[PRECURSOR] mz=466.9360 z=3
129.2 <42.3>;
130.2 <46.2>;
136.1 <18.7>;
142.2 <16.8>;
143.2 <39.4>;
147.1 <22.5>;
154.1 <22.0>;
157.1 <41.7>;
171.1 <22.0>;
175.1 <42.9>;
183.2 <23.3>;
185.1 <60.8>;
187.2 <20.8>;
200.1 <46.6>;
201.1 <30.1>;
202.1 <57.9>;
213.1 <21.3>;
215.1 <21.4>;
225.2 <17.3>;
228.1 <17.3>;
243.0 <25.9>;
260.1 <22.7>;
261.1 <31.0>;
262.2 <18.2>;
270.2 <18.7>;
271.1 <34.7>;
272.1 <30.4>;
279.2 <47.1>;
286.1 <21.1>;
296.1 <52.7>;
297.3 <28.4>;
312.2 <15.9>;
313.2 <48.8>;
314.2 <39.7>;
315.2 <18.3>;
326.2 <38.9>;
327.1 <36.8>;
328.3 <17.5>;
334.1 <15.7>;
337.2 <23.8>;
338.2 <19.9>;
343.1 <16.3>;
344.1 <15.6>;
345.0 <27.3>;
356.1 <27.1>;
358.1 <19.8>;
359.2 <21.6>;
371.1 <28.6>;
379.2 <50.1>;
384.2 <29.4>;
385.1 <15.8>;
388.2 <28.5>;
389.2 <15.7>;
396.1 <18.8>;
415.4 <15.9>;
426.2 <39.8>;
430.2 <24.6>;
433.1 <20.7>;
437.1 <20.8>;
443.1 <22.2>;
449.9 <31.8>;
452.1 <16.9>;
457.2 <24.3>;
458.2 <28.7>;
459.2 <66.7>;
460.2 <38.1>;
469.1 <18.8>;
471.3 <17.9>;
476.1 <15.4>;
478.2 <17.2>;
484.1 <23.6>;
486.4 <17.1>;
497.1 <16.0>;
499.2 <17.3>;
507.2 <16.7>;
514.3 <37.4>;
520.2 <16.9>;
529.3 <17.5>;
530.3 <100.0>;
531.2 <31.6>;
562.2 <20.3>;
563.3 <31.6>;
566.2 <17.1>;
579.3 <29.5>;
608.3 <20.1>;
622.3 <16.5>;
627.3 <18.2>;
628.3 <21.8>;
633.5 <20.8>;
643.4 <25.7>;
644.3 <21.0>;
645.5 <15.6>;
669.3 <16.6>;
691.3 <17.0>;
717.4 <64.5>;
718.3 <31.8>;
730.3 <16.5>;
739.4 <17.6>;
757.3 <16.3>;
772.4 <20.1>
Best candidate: SNLQALEIAAQLK (99%)
Calculated monoisotopic mass: 1397.7878 Da
Error: -1.2 ppm
Intensity explained: 18%
Backbone bonds with an ion: 9 of 12
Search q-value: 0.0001
Neutral mass: 1397.786 Da
Residues whose order the peaks leave open: S1-N2, L3-A5
Ions assigned:
m/z 530.3: y5
m/z 459.2: y4
m/z 202.1: b2
m/z 379.2: b7++
m/z 514.3: b5
m/z 531.2: y5 iso1
m/z 388.2: y3
m/z 643.4: y6
m/z 260.1: y2
m/z 147.1: y1
m/z 443.1: b4 or y8++
m/z 772.4: y7

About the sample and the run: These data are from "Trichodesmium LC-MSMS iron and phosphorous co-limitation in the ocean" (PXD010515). Derived from Trichodesmium erythraeum IMS101. Sample details: strain: IMS101. Proteins were proteolysed with trypsin. Source instrument: Orbitrap Fusion. Low-resolution MS/MS; allow 0.5 m/z on fragment masses.